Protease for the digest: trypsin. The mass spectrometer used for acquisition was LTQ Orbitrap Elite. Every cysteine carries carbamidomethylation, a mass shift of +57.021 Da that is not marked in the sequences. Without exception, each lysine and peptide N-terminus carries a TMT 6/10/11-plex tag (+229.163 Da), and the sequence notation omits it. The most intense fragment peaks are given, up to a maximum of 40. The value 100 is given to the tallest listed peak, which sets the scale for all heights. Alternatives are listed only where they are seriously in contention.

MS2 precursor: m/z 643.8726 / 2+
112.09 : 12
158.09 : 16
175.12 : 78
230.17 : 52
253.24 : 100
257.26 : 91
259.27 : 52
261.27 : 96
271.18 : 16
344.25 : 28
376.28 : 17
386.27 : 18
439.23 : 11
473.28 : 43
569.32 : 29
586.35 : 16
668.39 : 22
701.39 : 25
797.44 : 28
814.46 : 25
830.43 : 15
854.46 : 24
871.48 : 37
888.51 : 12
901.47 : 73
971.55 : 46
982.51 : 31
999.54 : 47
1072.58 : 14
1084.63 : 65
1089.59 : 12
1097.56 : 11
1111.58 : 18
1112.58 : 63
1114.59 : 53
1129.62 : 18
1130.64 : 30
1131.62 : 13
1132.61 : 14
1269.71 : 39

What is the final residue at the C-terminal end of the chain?
That is arginine (R).

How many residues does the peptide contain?
Number of residues: 9.

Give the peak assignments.
175.12 y1; 473.28 y4; 701.39 y6; 830.43 y7; 901.47 y8; 386.27 b1; 586.35 b3; 814.46 b5; 871.48 b6; 999.54 b7; 158.09 y1-NH3; 271.18 y2-NH3; 569.32 b3-NH3; 668.39 b4-NH3; 797.44 b5-NH3; 854.46 b6-NH3; 982.51 b7-NH3; 971.55 a7; 112.09 imm. R-NH3; 230.17 tag ion

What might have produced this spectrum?
1) RAEVEGQLR	99%

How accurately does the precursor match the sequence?
Computed m/z 643.8725, giving +0.1 ppm error.